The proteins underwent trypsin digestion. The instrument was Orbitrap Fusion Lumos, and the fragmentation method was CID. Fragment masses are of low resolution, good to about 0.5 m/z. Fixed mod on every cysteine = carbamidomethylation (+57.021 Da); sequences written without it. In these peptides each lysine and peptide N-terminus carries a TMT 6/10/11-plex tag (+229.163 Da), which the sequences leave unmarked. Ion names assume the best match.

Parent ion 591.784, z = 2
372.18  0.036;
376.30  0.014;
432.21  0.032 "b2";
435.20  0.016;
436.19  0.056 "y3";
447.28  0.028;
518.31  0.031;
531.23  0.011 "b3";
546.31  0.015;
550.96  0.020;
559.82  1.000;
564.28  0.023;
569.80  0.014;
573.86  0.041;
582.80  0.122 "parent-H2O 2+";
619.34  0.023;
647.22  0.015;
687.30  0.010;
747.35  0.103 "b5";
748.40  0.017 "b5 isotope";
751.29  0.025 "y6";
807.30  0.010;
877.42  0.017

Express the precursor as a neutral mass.
1181.553 Da = 2 × (m/z − 1.00728).

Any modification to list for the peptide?
Yep: oxidation on M7.

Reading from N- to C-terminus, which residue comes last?
Arginine, written R.

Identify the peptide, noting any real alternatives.
- SDVTDNM(ox)R [high, 99%]